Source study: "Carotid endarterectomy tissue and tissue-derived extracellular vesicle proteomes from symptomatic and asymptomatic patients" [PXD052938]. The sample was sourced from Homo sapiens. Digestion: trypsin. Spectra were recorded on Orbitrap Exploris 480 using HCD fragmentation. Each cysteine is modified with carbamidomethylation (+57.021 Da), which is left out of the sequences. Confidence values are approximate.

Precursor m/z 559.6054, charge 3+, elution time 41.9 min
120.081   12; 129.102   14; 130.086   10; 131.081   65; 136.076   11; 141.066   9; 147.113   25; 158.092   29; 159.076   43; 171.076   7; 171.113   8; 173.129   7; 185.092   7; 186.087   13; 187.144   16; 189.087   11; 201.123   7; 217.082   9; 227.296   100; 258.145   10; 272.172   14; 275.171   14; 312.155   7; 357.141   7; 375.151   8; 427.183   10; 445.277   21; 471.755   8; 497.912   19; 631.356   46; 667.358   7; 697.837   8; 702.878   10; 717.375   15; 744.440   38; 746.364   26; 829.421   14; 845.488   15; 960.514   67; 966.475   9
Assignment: NAPDVDVHGPDWNLK 90%
Formula: C74H109N21O24
Theoretical neutral mass: 1675.7954 Da
Mass error: -0.6 ppm
Matched intensity: 22%
Protein: Neuroblast differentiation-associated protein AHNAK (AHNAK, Q09666)
Location: 3459-3473
Ions assigned: 147.11 y1, 829.42 y7, 966.48 y8, 697.84 y12^2, 746.36 y13^2, 497.91 y13^3, 186.09 b2, 129.10 y1-H2O, 130.09 y1-NH3, 158.09 a2